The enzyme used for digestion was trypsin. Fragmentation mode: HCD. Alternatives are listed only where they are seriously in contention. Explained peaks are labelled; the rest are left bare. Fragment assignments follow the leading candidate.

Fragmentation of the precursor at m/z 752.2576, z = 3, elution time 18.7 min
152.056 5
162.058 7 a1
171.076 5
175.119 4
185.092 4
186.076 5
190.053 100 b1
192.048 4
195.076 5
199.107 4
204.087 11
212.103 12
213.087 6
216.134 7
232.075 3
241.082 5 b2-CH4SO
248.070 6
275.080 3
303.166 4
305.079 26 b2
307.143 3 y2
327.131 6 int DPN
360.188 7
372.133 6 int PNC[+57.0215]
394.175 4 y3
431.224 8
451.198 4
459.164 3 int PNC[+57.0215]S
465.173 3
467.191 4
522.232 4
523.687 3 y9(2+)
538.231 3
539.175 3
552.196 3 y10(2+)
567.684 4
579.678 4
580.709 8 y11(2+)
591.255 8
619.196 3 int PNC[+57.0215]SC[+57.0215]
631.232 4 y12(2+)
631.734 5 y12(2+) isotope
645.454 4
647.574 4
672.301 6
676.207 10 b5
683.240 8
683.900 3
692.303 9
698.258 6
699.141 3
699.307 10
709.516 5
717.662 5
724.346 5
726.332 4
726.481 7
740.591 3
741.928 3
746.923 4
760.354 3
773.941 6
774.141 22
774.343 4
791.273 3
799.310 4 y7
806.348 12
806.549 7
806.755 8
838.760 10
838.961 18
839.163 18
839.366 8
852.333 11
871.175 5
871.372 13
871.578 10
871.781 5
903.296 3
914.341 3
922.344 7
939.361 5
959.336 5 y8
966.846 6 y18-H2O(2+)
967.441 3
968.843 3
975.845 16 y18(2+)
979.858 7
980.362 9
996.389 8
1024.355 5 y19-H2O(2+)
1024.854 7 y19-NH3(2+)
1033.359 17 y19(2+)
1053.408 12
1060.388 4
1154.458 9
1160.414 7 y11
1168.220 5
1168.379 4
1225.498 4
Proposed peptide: [+42.0106]-M[+15.9949]DPNC[+57.0215]SC[+57.0215]ATGGSC[+57.0215]SC[+57.0215]ASSC[+57.0215]K
Conf.: almost certain, 99%
Close rivals: none in contention
Mods: acetylation on the N-terminus, oxidation on M1, carbamidomethylation on C5, carbamidomethylation on C7, carbamidomethylation on C13, carbamidomethylation on C15 and carbamidomethylation on C19; Mass error: -0.6 ppm; Explained intensity: 35%; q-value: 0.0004; Neutral mass: 2253.751 Da; Order not fixed by the main ion series: P3-C5, S6-A8, S14-S17, C19-K20